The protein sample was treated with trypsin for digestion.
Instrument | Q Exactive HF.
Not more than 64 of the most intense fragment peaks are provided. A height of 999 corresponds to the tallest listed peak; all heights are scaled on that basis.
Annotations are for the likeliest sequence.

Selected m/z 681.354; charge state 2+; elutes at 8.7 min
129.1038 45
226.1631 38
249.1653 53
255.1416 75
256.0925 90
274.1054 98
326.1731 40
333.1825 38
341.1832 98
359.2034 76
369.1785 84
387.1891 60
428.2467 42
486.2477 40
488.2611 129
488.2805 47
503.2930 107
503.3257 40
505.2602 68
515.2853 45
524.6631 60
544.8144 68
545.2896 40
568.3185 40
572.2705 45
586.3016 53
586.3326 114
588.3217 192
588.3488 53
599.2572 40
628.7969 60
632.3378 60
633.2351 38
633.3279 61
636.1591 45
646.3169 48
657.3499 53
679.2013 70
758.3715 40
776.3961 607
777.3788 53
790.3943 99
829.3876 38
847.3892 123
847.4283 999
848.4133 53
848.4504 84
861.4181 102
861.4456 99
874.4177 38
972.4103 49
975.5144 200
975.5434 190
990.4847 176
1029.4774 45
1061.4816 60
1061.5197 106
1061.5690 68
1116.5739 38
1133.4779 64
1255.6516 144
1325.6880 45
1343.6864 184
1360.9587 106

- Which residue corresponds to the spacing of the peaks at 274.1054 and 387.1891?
  The gap equals 113.0837 and corresponds to leucine or isoleucine (L/I), which has a residue mass of 113.0841.

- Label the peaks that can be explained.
  333.1825 = y3, 503.2930 = y5, 632.3378 = y6, 776.3961 = y8, 847.4283 = y9, 975.5144 = y10, 488.2611 = y10(2+), 544.8144 = y11(2+), 588.3217 = y12(2+), 274.1054 = b3, 387.1891 = b4, 515.2853 = b5, 1116.5739 = b12, 758.3715 = y8-H2O, 256.0925 = b3-H2O, 369.1785 = b4-H2O, 568.3185 = b6-H2O

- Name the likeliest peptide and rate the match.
  ADSLKAGSEGLSAR
Certainty: firm, 99%
Alternative assignments: none close

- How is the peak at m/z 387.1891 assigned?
  The peak at m/z 387.1891 belongs to b4, i.e. the first 4 residues (ADSL), charge 1+.

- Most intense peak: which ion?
  What appears at m/z 847.4283 is y9, namely the last 9 residues (AGSEGLSAR), charge 1+.